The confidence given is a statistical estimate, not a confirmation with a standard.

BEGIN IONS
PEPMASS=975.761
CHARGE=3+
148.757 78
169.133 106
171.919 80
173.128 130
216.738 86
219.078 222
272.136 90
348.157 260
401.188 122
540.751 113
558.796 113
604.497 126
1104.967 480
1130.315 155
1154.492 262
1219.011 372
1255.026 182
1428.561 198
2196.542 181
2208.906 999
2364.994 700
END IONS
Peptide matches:
  SIM[Oxidation]AAAGVPVVEGYHGEDQSDQC[Glutathione]LK (confidence 35%)
Fragment matches:
173.128	a2
219.078	internal M[Oxidation]A
348.157	b3
401.188	b4-H2O
1104.967	y17(2+)
1154.492	y18(2+)
2208.906	y17
2364.994	y19

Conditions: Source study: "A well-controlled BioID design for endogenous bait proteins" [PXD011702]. The sample was sourced from Homo sapiens. Recorded for this sample: strain: HCT116; material: cells; treatment: doxorubicin and biotin; dose: doxorubicin 1 µM; biotin 50 µM; time: 24 h; medium: McCoy's 5A with dialyzed FBS; extract: streptavidin enrichment of biotinylated proteins. Protease for the digest: trypsin. The instrument was Q Exactive. Where isotope peaks gave a fragment's charge, it was converted to its singly charged m/z.